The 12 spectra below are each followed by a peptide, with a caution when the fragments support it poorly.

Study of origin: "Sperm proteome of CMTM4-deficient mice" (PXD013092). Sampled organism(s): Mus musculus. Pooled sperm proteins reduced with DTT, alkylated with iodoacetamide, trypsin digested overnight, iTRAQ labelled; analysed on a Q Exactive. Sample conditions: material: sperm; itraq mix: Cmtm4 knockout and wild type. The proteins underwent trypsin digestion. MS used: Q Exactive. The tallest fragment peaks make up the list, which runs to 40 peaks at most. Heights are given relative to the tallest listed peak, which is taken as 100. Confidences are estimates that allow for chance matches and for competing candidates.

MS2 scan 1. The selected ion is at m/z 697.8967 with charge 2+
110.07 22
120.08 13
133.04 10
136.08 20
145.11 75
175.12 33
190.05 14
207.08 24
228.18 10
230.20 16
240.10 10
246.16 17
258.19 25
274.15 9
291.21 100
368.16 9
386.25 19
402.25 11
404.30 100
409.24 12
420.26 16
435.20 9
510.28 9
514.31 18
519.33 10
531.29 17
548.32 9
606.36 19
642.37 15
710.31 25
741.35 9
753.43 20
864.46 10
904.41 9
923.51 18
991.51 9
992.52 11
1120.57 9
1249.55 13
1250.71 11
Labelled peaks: 291.21 y1 +K(+144.10) | 404.30 y2 +L | 519.33 y3 +D | 606.36 y4 +S | 753.43 y5 +F | 258.19 b1 +(+144.10)-I | 386.25 b2 +Q | 514.31 b3 +Q | 642.37 b4 +Q | 864.46 y6-17 | 992.52 y7-17 | 1120.57 y8-17 | 230.20 a1 | 120.08 imm(F) | 145.11 cleaved tag
Interpretation: (+144.10)-IQQQFSDLK(+144.10), 99%
Formula: C57[13C]6H103N15[15N]2O18

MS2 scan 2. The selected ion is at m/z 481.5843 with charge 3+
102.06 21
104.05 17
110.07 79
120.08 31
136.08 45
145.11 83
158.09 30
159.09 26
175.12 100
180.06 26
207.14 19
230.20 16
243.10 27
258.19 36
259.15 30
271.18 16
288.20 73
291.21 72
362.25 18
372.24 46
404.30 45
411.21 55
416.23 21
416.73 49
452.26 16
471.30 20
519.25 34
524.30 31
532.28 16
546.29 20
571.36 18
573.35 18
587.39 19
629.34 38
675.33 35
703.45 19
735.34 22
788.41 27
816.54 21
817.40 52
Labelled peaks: 175.12 y1 +R | 288.20 y2 +L | 546.29 y4 +EE | 675.33 y5 +E | 788.41 y6 +L | 411.21 b2 +(+144.10)-EH | 524.30 b3 +L | 158.09 y1-17 | 271.18 y2-17 | 102.06 imm(E) | 104.05 imm(M) | 110.07 imm(H) | 145.11 cleaved tag
Interpretation: (+144.10)-EHLMLEEELR, 99%
Formula: C59[13C]3H103N16[15N]O20S

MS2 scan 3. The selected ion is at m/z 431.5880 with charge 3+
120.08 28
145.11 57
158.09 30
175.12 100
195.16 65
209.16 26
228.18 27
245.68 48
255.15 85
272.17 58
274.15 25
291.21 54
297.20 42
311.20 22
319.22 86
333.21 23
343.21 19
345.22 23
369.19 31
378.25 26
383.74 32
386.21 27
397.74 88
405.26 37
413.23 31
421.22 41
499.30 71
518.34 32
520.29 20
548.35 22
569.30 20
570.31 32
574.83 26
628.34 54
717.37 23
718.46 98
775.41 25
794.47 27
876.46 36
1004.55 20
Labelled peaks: 175.12 y1 +R | 272.17 y2 +P | 386.21 y3 +N | 499.30 y4 +I | 628.34 y5 +E | 775.41 y6 +F | 876.46 y7 +T | 209.16 b1(2+) +(+144.10)-K(+144.10) | 333.21 b3(2+) +TF | 794.47 b4 +E | 397.74 b4(2+) | 158.09 y1-17 | 255.15 y2-17 | 369.19 y3-17 | 120.08 imm(F) | 145.11 cleaved tag
Interpretation: (+144.10)-K(+144.10)TFEINPR, 99%
Formula: C53[13C]6H97N15[15N]2O15

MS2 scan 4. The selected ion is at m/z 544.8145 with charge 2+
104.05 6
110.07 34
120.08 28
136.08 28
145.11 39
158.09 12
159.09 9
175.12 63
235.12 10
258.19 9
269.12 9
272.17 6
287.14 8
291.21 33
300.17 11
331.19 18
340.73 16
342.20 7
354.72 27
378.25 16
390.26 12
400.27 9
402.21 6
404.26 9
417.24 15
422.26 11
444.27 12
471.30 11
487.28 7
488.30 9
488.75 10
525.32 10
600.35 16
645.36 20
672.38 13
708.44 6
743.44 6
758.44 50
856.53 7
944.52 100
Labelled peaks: 175.12 y1 +R | 417.24 y3 +LE | 645.36 y5 +VE | 758.44 y6 +L | 331.19 b1 +(+144.10)-W | 444.27 b2 +L | 672.38 b4 +VE | 158.09 y1-17 | 287.14 y2-17 | 342.20 int. LVE | 159.09 imm(W) | 145.11 cleaved tag
Interpretation: (+144.10)-WLVELER, 90%
Formula: C48[13C]3H81N12[15N]O13

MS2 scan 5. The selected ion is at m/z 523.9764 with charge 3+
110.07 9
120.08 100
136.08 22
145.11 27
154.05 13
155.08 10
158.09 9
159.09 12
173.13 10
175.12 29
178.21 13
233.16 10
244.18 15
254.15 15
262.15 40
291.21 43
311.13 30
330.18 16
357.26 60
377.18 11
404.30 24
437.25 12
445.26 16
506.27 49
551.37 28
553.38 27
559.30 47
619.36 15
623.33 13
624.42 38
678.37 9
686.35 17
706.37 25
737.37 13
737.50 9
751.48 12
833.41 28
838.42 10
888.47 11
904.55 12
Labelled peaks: 291.21 y1 +K(+144.10) | 404.30 y2 +L | 551.37 y3 +F | 751.48 y5 +SI | 445.26 b3 +(+144.10)-TAQ | 559.30 b4 +N | 706.37 b5 +F | 888.47 b7-18 | 678.37 a5 | 120.08 imm(F) | 145.11 cleaved tag
Interpretation: (+144.10)-TAQNFLSIFLK(+144.10), 99%
Formula: C69[13C]6H120N16[15N]2O18

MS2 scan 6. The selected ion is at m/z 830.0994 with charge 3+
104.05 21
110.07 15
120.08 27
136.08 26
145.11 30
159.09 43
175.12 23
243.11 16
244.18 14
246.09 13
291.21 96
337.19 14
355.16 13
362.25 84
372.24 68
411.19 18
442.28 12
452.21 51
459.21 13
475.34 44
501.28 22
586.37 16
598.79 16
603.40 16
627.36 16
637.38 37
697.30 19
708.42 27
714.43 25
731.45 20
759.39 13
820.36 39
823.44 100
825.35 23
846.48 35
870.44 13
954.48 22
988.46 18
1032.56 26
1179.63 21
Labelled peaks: 291.21 y1 +K(+144.10) | 362.25 y2 +A | 475.34 y3 +L | 603.40 y4 +Q | 731.45 y5 +Q | 846.48 y6 +D | 1032.56 y7 +W | 1179.63 y8 +F | 244.18 b1 +(+144.10)-V | 372.24 b2 +Q | 637.38 b5 +PPA | 708.42 b6 +A | 823.44 b7 +D | 954.48 b8 +M | 586.37 y4-17 | 714.43 y5-17 | 243.11 int. NQ | 246.09 int. MN | 337.19 int. PPAA | 355.16 int. PAAD | 452.21 int. PPAAD | 104.05 imm(M) | 120.08 imm(F) | 159.09 imm(W) | 145.11 cleaved tag
Interpretation: (+144.10)-VQPPAADMNQLFWDQQLAK(+144.10), 99%
Formula: C107[13C]6H174N28[15N]2O31S

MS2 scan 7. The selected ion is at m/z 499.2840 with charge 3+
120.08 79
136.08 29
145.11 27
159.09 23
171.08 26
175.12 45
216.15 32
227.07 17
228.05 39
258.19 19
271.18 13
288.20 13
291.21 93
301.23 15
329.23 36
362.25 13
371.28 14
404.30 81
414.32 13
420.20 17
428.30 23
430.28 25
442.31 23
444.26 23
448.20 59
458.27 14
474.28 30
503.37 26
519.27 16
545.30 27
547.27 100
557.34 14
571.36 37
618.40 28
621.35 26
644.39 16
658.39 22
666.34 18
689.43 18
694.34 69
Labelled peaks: 291.21 y1 +K(+144.10) | 404.30 y2 +L | 503.37 y3 +V | 618.40 y4 +D | 689.43 y5 +A | 448.20 b3 +(+144.10)-DGM | 547.27 b4 +V | 694.34 b5 +F | 420.20 a3 | 519.27 a4 | 666.34 a5 | 120.08 imm(F) | 145.11 cleaved tag
Interpretation: (+144.10)-DGMVFLADVLK(+144.10), 99%
Formula: C63[13C]6H114N14[15N]2O18S

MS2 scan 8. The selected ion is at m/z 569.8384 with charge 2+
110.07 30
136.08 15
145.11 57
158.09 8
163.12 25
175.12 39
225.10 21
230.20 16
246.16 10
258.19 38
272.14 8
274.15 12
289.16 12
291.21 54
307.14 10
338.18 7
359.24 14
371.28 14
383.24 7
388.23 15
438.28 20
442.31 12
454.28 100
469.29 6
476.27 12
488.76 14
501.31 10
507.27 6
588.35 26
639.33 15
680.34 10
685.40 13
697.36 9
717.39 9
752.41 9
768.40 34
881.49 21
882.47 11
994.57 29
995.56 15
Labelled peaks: 291.21 y1 +K(+144.10) | 454.28 y2 +Y | 697.36 y4 +QD | 768.40 y5 +A | 881.49 y6 +I | 258.19 b1 +(+144.10)-L | 371.28 b2 +I | 442.31 b3 +A | 685.40 b5 +QD | 680.34 y4-17 | 230.20 a1 | 136.08 imm(Y) | 145.11 cleaved tag
Interpretation: (+144.10)-LIAQDYK(+144.10), 80% / (+144.10)-LLAQDYK(+144.10), 15%

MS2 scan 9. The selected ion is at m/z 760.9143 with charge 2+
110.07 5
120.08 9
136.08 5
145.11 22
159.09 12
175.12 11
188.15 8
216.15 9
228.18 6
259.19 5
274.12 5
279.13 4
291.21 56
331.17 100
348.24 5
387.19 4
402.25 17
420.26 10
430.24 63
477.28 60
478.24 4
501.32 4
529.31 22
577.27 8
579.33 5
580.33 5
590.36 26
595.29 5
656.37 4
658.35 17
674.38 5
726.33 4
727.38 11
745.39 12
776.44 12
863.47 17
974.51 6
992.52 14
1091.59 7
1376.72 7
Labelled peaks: 291.21 y1 +K(+144.10) | 420.26 y2 +E | 477.28 y3 +G | 590.36 y4 +I | 776.44 y5 +W | 863.47 y6 +S | 992.52 y7 +E | 1091.59 y8 +V | 216.15 b1 +(+144.10)-A | 331.17 b2 +D | 430.24 b3 +V | 529.31 b4 +V | 658.35 b5 +E | 745.39 b6 +S | 974.51 y7-18 | 727.38 b6-18 | 188.15 a1 | 402.25 a3 | 501.32 a4 | 274.12 int. SW | 159.09 imm(W) | 145.11 cleaved tag
Interpretation: (+144.10)-ADVVESWIGEK(+144.10), 99%
Formula: C63[13C]6H109N15[15N]2O21

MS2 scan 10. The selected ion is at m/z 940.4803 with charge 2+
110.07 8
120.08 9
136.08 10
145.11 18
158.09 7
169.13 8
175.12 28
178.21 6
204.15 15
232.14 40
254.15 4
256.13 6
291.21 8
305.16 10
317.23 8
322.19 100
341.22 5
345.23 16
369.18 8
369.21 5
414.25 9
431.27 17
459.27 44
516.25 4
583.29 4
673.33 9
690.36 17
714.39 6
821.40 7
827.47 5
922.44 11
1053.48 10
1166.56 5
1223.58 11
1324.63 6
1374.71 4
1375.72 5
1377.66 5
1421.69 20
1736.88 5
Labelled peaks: 175.12 y1 +R | 322.19 y2 +F | 690.36 y6 | 821.40 y7 +M | 922.44 y8 +T | 1053.48 y9 +M | 1166.56 y10 +L | 1223.58 y11 +G | 1324.63 y12 +T | 1421.69 y13 +P | 232.14 b1 +(+144.10)-S | 345.23 b2 +L | 459.27 b3 +N | 714.39 b6 +PTG | 827.47 b7 +L | 158.09 y1-17 | 305.16 y2-17 | 673.33 y6-17 | 204.15 a1 | 317.23 a2 | 431.27 a3 | 254.15 int. PVG | 256.13 int. PTG | 369.18 int. PVGD | 369.21 int. PTGL | 516.25 int. PVGDF | 120.08 imm(F) | 145.11 cleaved tag
Interpretation: (+144.10)-SLNPTGLMTMPVGDFR, 99%
Formula: C79[13C]3H134N21[15N]O24S2

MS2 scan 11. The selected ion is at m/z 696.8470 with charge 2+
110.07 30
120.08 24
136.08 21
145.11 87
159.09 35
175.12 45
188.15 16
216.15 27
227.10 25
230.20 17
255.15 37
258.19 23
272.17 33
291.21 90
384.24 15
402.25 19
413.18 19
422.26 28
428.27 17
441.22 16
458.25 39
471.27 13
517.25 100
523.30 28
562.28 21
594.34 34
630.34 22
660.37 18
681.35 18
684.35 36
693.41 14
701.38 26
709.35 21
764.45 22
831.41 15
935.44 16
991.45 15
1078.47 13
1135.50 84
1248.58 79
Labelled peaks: 175.12 y1 +R | 272.17 y2 +P | 458.25 y3 +W | 684.35 y5 +PE | 831.41 y6 +F | 991.45 y7 +C(+57.02) | 1078.47 y8 +S | 1135.50 y9 +G | 258.19 b1 +(+144.10)-I | 402.25 b3 +GS | 562.28 b4 +C(+57.02) | 709.35 b5 +F | 935.44 b7 +PE | 255.15 y2-17 | 441.22 y3-17 | 384.24 b3-18 | 230.20 a1 | 681.35 a5 | 227.10 int. PE | 413.18 int. PEW | 120.08 imm(F) | 159.09 imm(W) | 145.11 cleaved tag
Interpretation: (+144.10)-IGSC(+57.02)FPEWPR, 99%
Formula: C61[13C]3H93N16[15N]O16S

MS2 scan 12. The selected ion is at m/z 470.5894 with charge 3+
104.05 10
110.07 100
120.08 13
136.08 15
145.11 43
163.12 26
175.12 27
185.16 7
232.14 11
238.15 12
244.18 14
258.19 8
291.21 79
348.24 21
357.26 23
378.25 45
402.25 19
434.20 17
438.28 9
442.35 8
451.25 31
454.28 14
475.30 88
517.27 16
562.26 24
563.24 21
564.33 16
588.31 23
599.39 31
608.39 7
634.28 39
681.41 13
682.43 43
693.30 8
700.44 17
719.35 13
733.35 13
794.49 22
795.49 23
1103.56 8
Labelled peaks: 291.21 y1 +K(+144.10) | 451.25 y2 +C(+57.02) | 564.33 y3 +L | 232.14 b1 +(+144.10)-S | 434.20 b3 +SD | 563.24 b4 +E | 634.28 b5 +A | 733.35 b6 +V | 145.11 cleaved tag
Interpretation: (+144.10)-SSDEAVILC(+57.02)K(+144.10), 99%
Formula: C54[13C]6H104N14[15N]2O20S